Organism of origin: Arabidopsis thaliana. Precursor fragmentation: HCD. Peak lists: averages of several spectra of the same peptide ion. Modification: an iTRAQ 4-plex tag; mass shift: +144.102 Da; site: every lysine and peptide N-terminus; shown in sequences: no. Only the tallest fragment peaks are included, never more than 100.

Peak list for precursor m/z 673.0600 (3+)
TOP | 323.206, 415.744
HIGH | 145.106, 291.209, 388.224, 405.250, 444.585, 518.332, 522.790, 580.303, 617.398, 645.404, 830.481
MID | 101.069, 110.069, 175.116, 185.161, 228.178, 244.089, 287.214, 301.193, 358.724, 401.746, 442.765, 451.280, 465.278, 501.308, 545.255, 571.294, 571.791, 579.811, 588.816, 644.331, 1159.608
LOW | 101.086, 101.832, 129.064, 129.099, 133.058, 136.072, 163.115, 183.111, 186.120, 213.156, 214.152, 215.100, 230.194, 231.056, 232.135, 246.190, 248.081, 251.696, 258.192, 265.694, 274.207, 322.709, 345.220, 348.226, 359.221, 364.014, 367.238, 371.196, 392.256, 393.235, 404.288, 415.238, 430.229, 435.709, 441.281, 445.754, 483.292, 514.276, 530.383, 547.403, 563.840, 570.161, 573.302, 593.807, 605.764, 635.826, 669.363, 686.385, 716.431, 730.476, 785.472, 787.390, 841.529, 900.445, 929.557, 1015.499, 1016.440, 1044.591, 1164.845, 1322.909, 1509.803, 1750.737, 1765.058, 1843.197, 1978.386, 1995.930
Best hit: LKDANVDDQIVLNK - confident
Modified residues: only the fixed ones
Molecular formula: C80[13C]9H153N22[15N]3O27
Monoisotopic mass: 2016.1581 Da
Backbone bonds with an ion: 13 of 13
Residues the ladder does not order: none
Annotated peaks: immonium Q 101.07, intact tag 145.11, internal IV-CO 185.16, internal IV 213.16, internal VD 215.10, a1 230.19, internal DD 231.06, internal DQ 244.09, b1 258.19, b2 2+ 265.69, y1 291.21, b3 2+ 323.21, b4 2+ 358.72, b4 2+ 13C 359.22, y2-NH3 388.22, y2 405.25, b5 2+ 415.74, b6 2+ 465.28, y3-NH3 501.31, b7-NH3 2+ 514.28, y3 518.33, b7 2+ 522.79, b2 530.38, b8-H2O 2+ 571.29, b8-NH3 2+ 571.79, internal KDAN 573.30, b8 2+ 580.30, y4 617.40, b9 2+ 644.33, b3 645.40, y5 730.48, b5 830.48, b8 1159.61